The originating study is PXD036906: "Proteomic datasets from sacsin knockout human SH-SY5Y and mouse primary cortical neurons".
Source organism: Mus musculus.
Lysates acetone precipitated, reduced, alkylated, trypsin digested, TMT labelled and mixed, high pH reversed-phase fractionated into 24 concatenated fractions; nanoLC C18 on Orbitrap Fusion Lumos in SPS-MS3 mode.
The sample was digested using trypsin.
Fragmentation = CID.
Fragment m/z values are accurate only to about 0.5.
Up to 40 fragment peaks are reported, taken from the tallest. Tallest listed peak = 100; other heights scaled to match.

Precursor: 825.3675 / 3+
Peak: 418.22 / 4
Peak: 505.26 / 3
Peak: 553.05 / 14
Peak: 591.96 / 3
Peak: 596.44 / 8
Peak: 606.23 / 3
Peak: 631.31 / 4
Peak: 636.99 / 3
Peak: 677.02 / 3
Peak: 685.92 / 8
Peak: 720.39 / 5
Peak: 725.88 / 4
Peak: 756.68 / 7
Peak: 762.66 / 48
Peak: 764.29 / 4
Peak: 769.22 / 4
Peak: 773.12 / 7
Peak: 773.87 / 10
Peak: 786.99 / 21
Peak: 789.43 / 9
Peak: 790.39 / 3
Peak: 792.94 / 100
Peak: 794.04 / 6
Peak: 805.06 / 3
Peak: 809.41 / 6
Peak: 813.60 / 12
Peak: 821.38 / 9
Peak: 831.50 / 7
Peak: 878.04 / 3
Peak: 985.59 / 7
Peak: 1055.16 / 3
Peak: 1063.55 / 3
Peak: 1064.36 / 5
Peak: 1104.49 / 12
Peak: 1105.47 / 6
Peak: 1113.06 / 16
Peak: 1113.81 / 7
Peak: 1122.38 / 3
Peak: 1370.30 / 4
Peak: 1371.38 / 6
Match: (tmt)-SPTSC(cam)S(ph)PPC(cam)SPSVTNTSSVGR
Probability: 0.40
Alternative assignments: (tmt)-S(ph)PTSC(cam)SPPC(cam)SPSVTNTSSVGR (confidence 0.20); (tmt)-SPTSC(cam)SPPC(cam)S(ph)PSVTNTSSVGR (confidence 0.20); (tmt)-SPTS(ph)C(cam)SPPC(cam)SPSVTNTSSVGR (confidence 0.05)
The fragments leave the site open.
Source protein: Actin filament associated protein 1 (Afap1, A0A1D5RLL0) | Position in protein: 101-121 | Species: Mus musculus | Precursor neutral mass: 2473.081 Da
Ion assignments for the leading candidate:
792.94  prec-H3PO4+++
762.66  b5
1113.06  b19-H2O++
553.05  y11++
1104.49  y11
821.38  y8
596.44  y12++
831.50  b6-H3PO4
985.59  b16++
720.39  y7
418.22  y4
606.23  y6
878.04  b14++
505.26  y5
1063.55  b18-H2O++
636.99  b10-H3PO4++